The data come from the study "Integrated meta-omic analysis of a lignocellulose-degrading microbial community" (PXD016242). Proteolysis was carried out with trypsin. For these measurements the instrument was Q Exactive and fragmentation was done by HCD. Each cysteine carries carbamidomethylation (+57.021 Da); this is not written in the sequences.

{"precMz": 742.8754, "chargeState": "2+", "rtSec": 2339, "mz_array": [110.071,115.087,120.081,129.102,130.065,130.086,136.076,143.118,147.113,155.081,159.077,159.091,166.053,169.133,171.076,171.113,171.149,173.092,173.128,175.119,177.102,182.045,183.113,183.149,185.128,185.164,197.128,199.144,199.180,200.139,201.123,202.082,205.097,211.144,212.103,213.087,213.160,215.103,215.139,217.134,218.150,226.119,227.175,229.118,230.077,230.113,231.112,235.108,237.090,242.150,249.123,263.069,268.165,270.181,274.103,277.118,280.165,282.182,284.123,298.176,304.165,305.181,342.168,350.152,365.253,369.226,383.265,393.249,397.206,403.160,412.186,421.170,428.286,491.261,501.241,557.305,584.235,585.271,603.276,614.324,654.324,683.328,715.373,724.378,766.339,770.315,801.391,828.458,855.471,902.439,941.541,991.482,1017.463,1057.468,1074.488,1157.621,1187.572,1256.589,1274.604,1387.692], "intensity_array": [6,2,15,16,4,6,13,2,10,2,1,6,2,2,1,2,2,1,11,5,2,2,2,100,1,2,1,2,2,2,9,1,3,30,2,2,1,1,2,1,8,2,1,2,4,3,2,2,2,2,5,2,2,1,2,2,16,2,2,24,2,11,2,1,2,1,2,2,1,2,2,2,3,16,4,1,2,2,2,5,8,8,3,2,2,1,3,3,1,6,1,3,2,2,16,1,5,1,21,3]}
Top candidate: PISIGDTFYWSAK
Posterior probability: 99%
PTMs: none
Molecular formula: C71H101N15O20
Monoisotopic mass: 1483.7347 Da
Matched intensity: 71%
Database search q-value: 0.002
Taxon: Acetivibrio thermocellus
Precursor neutral mass: 1483.736 Da
Peptide ends: one end was not made by the enzyme
Identified fragments:
m/z 120.081: immonium F
m/z 129.102: y1-H2O+
m/z 130.086: y1-NH3+
m/z 136.076: immonium Y
m/z 143.118: IG-CO internal
m/z 147.113: y1+
m/z 159.077: SA internal
m/z 159.091: immonium W
m/z 171.113: IG internal
m/z 183.149: a2+
m/z 200.139: y2-H2O+
m/z 201.123: y2-NH3+
m/z 211.144: b2+
m/z 218.150: y2+
m/z 231.112: TF-H2O internal
m/z 249.123: TF internal
m/z 270.181: a3+
m/z 274.103: GDT internal
m/z 280.165: b3-H2O+
m/z 298.176: b3+
m/z 305.181: y3+
m/z 350.152: YW internal
m/z 393.249: b4-H2O+
m/z 412.186: TFY internal
m/z 421.170: GDTF internal
m/z 491.261: y4+
m/z 654.324: y5+
m/z 801.391: y6+
m/z 902.439: y7+
m/z 1017.463: y8+
m/z 1057.468: y9-NH3+
m/z 1074.488: y9+
m/z 1187.572: y10+
m/z 1256.589: y11-H2O+
m/z 1274.604: y11+
m/z 1387.692: y12+